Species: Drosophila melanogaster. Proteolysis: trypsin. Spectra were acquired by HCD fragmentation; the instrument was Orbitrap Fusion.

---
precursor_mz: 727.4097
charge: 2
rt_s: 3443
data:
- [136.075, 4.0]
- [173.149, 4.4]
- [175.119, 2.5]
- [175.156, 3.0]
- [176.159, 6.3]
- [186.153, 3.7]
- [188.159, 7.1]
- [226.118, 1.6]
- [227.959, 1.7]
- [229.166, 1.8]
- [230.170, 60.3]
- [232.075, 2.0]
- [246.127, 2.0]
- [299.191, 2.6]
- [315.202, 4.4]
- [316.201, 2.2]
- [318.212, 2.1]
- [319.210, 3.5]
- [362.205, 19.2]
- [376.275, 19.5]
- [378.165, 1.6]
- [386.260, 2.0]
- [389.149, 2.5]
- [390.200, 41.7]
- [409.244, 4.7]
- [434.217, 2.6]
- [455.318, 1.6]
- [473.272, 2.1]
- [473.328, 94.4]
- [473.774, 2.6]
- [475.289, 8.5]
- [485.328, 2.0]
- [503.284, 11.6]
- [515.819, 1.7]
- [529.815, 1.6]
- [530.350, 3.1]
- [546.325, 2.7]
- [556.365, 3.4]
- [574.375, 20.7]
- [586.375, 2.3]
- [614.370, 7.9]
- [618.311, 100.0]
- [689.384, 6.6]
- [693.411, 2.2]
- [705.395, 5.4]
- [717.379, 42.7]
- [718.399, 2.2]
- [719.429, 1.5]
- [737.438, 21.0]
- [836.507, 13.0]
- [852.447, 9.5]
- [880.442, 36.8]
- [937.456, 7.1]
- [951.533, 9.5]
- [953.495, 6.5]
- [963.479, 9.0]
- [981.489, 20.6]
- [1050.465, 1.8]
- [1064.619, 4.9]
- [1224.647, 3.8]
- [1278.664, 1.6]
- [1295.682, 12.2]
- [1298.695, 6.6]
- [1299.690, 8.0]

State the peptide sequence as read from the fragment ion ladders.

Charge 2+ and m/z 727.4097 put the neutral mass of the precursor at 1452.805 Da.

In the y series, reading runs from the C-terminus and begins at water plus a proton (19.018):
y1 376.275: +357.257 = K(+229.16)
y2 473.328: +97.053 = P
y3 574.375: +101.047 = T
y4 737.438: +163.063 = Y
y5 836.507: +99.069 = V
y6 951.533: +115.026 = D
y7 1064.619: +113.086 = L/I
Mass difference, last y ion to MH+: 389.19 = C(+57.02) with the terminal +229.16

Series: b; read from: N-terminus; start: a proton (1.007):
b1 390.200: +389.193 = C(+57.02) with the terminal +229.16
b2 503.284: +113.084 = L/I
b3 618.311: +115.027 = D
b4 717.379: +99.068 = V
b5 880.442: +163.063 = Y
b6 981.489: +101.047 = T
Last b ion to MH+ minus water: 454.31 = perhaps K(+229.16) + P (order unknown)

The spectrum matches [TMT6plex]-C[Carbamidomethyl]IDVYTPK[TMT6plex], whose calculated mass is 1452.805 Da. The steps do not tell L from I, so the letters chosen there are not shown by the ladders.

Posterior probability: 0.99
Marked peaks: 376.28 -> y1; 473.33 -> y2; 574.38 -> y3; 737.44 -> y4; 836.51 -> y5; 951.53 -> y6; 1064.62 -> y7; 390.20 -> b1; 503.28 -> b2; 618.31 -> b3; 717.38 -> b4; 880.44 -> b5; 981.49 -> b6; 455.32 -> y2-18; 556.37 -> y3-18; 719.43 -> y4-18; 963.48 -> b6-18; 362.21 -> a1; 475.29 -> a2; 689.38 -> a4; 852.45 -> a5; 953.50 -> a6; 718.40 -> parent-18^2+; 378.17 -> internal DVY; 136.08 -> Imm-Y; 230.17 -> tag ion